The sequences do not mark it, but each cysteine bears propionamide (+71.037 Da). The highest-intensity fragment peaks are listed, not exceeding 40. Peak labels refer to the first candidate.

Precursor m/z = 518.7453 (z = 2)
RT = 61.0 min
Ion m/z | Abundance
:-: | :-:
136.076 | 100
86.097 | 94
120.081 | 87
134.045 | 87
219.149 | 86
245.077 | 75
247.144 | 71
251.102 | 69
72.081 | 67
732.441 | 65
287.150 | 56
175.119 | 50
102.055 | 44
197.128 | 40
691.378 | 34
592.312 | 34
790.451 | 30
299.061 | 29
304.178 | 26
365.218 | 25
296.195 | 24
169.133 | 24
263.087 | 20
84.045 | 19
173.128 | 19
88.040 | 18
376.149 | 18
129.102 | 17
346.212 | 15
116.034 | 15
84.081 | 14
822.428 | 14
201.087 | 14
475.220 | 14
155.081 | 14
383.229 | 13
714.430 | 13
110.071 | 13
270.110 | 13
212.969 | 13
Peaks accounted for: y1 = 134.045, y2 = 263.087, b3 = 376.149, b4 = 475.220, y1-H2O = 116.034, y2-H2O = 245.077, a1 = 88.040, a2 = 251.102, internal-PVV = 296.195, internal-PVVS = 383.229, immonium V = 72.081, immonium E-H2O = 84.045, immonium L/I = 86.097, immonium E = 102.055, immonium Y = 136.076
Candidate: DYPVVSIED, probability 0.98
Modified residues: none
Calculated mass: 1035.4761 Da
Precursor error: -0.0 ppm
Explained intensity: 45%
Measured neutral mass: 1035.476 Da
Stretches of unproven order: D1-P3, V5-I7

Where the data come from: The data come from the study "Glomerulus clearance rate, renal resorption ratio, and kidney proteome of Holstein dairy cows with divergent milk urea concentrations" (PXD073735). Derived from Bos taurus. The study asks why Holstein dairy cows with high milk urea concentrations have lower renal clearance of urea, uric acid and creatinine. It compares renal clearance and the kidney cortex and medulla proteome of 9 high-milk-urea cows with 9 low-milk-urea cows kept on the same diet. Proteins were digested with trypsin. The peptides were measured on Q Exactive HF.